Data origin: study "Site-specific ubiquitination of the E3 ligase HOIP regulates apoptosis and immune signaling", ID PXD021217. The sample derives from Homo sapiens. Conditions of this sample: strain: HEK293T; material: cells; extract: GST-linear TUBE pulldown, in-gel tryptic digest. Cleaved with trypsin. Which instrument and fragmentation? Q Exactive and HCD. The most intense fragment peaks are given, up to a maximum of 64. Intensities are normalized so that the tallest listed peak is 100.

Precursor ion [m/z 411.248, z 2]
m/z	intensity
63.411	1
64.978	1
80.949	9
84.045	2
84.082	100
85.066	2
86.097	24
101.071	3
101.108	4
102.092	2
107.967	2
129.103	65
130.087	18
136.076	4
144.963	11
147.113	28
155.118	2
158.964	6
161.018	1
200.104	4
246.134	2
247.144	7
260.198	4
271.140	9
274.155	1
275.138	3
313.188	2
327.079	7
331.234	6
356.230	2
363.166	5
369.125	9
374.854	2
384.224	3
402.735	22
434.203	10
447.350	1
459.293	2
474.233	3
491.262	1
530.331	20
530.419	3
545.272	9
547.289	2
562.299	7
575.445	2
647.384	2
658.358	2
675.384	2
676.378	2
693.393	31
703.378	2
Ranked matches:
1. KYAQAIK 0.99
PTMs: none
Chemical formula: C38H64N10O10
Calculated monoisotopic mass: 820.4807 Da
Explained intensity: 84%
Cleavages seen: 6 of 6
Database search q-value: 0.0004
From protein: General transcription factor II-I (GTF2I, P78347)
Taxon: Homo sapiens
Precursor neutral mass: 820.481 Da
Stretches of unproven order: none
Ion assignments:
63.411	1	?
64.978	1	?
80.949	9	?
84.045	2	imm. Q-NH3
84.082	100	imm. K-NH3
85.066	2	?
86.097	24	imm. L/I
101.071	3	imm. Q
101.108	4	a1
102.092	2	?
107.967	2	?
129.103	65	y1-H2O
130.087	18	y1-NH3
136.076	4	imm. Y
144.963	11	?
147.113	28	y1
155.118	2	?
158.964	6	?
161.018	1	?
200.104	4	AQ internal
246.134	2	b4++
247.144	7	?
260.198	4	y2
271.140	9	AQA internal
274.155	1	b2-H2O
275.138	3	b2-NH3
313.188	2	QAI internal
327.079	7	?
331.234	6	y3
356.230	2	?
363.166	5	YAQ internal
369.125	9	?
374.854	2	?
384.224	3	AQAI internal
402.735	22	precursor-NH3++
434.203	10	YAQA internal
447.350	1	?
459.293	2	y4
474.233	3	b4-NH3
491.262	1	b4
530.331	20	y5
530.419	3	?
545.272	9	b5-NH3
547.289	2	?
562.299	7	b5
575.445	2	?
647.384	2	a6
658.358	2	b6-NH3
675.384	2	b6
676.378	2	?
693.393	31	y6
703.378	2	?